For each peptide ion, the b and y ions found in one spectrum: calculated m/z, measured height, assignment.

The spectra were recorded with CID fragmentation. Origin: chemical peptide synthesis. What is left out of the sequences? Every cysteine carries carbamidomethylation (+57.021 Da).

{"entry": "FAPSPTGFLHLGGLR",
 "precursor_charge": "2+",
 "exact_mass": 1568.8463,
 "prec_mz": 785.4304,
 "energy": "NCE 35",
 "data": [[288.203,0.017,"y2"],[316.166,0.004,"b3"],[345.224,0.010,"y3"],[383.240,0.007,"y7^2"],[402.246,0.028,"y4"],[403.198,0.017,"b4"],[485.285,0.005,"y9^2"],[500.250,0.003,"b5"],[515.330,0.102,"y5"],[528.269,0.005,"b10^2"],[535.809,0.007,"y10^2"],[584.335,0.245,"y11^2"],[584.811,0.245,"b11^2"],[601.298,0.018,"b6"],[613.322,0.005,"b12^2"],[627.851,0.034,"y12^2"],[652.389,0.058,"y6"],[658.320,0.009,"b7"],[676.378,1.000,"y13^2"],[698.375,0.008,"b14^2"],[711.896,0.113,"y14^2"],[765.473,0.040,"y7"],[805.388,0.008,"b8"],[912.541,0.023,"y8"],[918.472,0.019,"b9"],[969.563,0.031,"y9"],[1055.531,0.169,"b10"],[1070.611,0.017,"y10"],[1167.663,0.108,"y11"],[1168.615,0.073,"b11"],[1225.636,0.009,"b12"],[1254.695,0.025,"y12"],[1282.658,0.008,"b13"],[1351.748,0.030,"y13"],[1395.742,0.019,"b14"],[1422.785,0.006,"y14"]]}

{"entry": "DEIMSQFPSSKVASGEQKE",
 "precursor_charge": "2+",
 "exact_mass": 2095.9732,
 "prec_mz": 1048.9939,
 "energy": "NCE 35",
 "data": [[358.161,0.060,"b3"],[404.214,0.023,"y3"],[488.259,0.003,"y9^2"],[489.201,0.034,"b4"],[531.775,0.003,"y10^2"],[533.257,0.011,"y4"],[575.291,0.007,"y11^2"],[576.233,0.023,"b5"],[590.278,0.063,"y5"],[623.817,0.023,"y12^2"],[675.324,0.007,"b12^2"],[677.310,0.159,"y6"],[697.352,0.019,"y13^2"],[704.292,0.038,"b6"],[748.347,0.187,"y7"],[754.359,0.005,"b14^2"],[761.381,0.013,"y14^2"],[804.897,0.177,"y15^2"],[847.391,0.106,"b16^2"],[847.416,0.106,"y8"],[851.360,0.170,"b7"],[870.417,0.151,"y16^2"],[911.420,0.017,"b17^2"],[926.959,0.215,"y17^2"],[948.413,0.011,"b8"],[975.467,0.098,"b18^2"],[975.511,0.098,"y9"],[991.480,0.191,"y18^2"],[1035.445,0.008,"b9"],[1062.543,0.046,"y10"],[1122.477,0.018,"b10"],[1149.575,0.064,"y11"],[1246.627,1.000,"y12"],[1250.572,0.018,"b11"],[1349.641,0.164,"b12"],[1393.696,0.329,"y13"],[1420.678,0.150,"b13"],[1507.710,0.043,"b14"],[1521.754,0.028,"y14"],[1564.731,0.009,"b15"],[1608.786,0.100,"y15"],[1693.774,0.088,"b16"],[1739.827,0.029,"y16"],[1821.832,0.050,"b17"],[1852.911,0.002,"y17"],[1949.927,0.001,"b18"]]}

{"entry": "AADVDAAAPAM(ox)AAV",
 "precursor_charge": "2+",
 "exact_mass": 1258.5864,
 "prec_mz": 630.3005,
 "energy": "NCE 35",
 "data": [[189.123,0.003,"y2"],[258.108,0.012,"b3"],[260.160,0.006,"y3"],[357.177,0.020,"b4"],[407.196,0.009,"y4"],[472.204,0.048,"b5"],[478.233,0.012,"y5"],[543.241,0.099,"b6"],[575.286,1.000,"y6"],[614.278,0.456,"b7"],[646.323,0.447,"y7"],[685.315,0.990,"b8"],[717.360,0.076,"y8"],[782.368,0.009,"b9"],[788.397,0.031,"y9"],[853.405,0.016,"b10"],[903.424,0.035,"y10"],[1000.440,0.031,"b11"],[1002.492,0.005,"y11"],[1071.478,0.052,"b12"],[1142.515,0.024,"b13"]]}